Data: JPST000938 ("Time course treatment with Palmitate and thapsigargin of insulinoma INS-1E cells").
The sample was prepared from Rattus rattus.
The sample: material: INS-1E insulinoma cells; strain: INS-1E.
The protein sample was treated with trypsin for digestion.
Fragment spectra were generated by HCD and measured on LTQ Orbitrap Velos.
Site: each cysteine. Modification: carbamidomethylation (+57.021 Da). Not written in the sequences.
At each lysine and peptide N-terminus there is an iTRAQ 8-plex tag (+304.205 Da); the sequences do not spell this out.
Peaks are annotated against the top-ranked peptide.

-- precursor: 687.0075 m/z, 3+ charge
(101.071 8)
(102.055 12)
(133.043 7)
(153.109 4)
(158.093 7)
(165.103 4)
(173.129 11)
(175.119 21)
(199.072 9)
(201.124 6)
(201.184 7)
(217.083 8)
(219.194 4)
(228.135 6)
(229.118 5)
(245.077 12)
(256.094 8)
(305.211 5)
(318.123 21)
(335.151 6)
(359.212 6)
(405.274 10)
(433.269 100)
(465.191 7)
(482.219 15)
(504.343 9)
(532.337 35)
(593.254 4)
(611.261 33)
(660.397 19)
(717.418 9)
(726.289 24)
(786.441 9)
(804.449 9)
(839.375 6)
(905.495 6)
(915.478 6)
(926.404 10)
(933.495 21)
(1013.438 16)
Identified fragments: 175.119: y1 +R; 335.151: y2 +C; 482.219: y3 +F; 611.261: y4 +E; 726.289: y5 +D; 839.375: y6 +I; 926.404: y7 +S; 1013.438: y8 +S; 433.269: b1 +Q; 532.337: b2 +V; 660.397: b3 +Q; 717.418: b4 +G; 804.449: b5 +S; 933.495: b6 +E; 158.093: y1-NH3; 318.123: y2-NH3; 465.191: y3-NH3; 593.254: y4-H2O; 786.441: b5-H2O; 915.478: b6-H2O; 405.274: a1; 504.343: a2; 905.495: a6; 173.129: internal IS-CO; 199.072: internal SE-H2O; 201.124: internal IS; 217.083: internal SE; 228.135: internal VQ; 229.118: internal ID; 245.077: internal DE; 101.071: Imm-Q; 102.055: Imm-E; 133.043: Imm-C(cam); 305.211: cleaved tag
Likeliest peptide: QVQGSEISSIDEFCR (confident)
Elemental formula: C79[13C]7H139N24[15N]O31S | Mass error: +0.6 ppm | Neutral mass: 2058.001 Da | Order not fixed by the main ion series: none